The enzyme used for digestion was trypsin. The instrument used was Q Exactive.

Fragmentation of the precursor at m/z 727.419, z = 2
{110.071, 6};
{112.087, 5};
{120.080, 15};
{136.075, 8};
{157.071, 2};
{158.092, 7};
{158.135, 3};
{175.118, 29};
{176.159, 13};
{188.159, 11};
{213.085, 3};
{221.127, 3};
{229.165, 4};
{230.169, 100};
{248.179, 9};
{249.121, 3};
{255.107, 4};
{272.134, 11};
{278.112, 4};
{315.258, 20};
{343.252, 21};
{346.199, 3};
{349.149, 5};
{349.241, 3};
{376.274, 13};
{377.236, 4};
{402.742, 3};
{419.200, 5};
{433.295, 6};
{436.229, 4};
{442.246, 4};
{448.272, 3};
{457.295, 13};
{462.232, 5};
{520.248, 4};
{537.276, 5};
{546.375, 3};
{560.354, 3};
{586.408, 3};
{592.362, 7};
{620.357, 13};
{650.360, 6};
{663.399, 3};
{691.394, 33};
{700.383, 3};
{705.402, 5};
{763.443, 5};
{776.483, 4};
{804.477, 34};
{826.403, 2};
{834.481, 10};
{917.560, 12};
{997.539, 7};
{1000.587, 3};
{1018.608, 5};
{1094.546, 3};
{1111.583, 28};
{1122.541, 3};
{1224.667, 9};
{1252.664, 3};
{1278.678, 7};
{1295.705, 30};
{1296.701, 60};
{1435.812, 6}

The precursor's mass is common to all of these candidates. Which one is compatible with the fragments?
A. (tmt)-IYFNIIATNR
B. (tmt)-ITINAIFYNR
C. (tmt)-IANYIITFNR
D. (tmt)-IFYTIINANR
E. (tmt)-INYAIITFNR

(tmt)-INYAIITFNR, choice E. Totals of matched b and y ions: 3 for A, 3 for B, 11 for C, 3 for D and 15 for E.

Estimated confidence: 99%
Peak labels: 175.118 (y1); 436.229 (y3); 537.276 (y4); 650.360 (y5); 763.443 (y6); 834.481 (y7); 997.539 (y8); 1111.583 (y9); 343.252 (b1); 457.295 (b2); 620.357 (b3); 691.394 (b4); 804.477 (b5); 917.560 (b6); 1018.608 (b7); 158.092 (y1-NH3); 272.134 (y2-NH3); 419.200 (y3-NH3); 520.248 (y4-NH3); 315.258 (a1); 592.362 (a3); 663.399 (a4); 776.483 (a5); 221.127 (int TF-CO); 249.121 (int TF); 278.112 (int NY); 349.149 (int NYA); 462.232 (int NYAI); 112.087 (imm. R-NH3); 120.080 (imm. F); 136.075 (imm. Y); 230.169 (intact tag)